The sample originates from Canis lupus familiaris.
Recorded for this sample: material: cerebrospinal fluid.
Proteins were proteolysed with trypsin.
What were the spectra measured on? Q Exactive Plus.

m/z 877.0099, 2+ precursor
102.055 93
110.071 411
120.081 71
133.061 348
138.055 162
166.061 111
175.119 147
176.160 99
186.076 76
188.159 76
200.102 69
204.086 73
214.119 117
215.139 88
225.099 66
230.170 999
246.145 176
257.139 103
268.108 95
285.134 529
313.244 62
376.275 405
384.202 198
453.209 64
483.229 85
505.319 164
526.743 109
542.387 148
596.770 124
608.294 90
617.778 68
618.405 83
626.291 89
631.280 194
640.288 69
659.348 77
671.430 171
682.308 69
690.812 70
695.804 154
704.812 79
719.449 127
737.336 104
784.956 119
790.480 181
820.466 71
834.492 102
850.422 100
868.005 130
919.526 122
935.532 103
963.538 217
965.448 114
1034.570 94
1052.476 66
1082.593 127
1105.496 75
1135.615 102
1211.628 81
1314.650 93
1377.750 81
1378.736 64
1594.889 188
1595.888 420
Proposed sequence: LAK[+229.1629]EYEATLEK[+229.1629] (confidence 99%)
Matched intensity: 39%
Bond coverage: 10 of 10
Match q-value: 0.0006
Measured neutral mass: 1752.005 Da
Matched peaks: {"E immonium": 102.055, "whole tag": 230.170, "y1": 376.275, "y2": 505.319, "b3": 542.387, "y3": 618.405, "b4": 671.430, "y4": 719.449, "y9(2+)": 784.956, "y5": 790.480, "y10(2+)": 820.466, "b5": 834.492, "p-H2O(2+)": 868.005, "y6": 919.526, "b6": 963.538, "b7": 1034.570, "y7": 1082.593, "b8": 1135.615, "y8": 1211.628, "b10": 1377.750}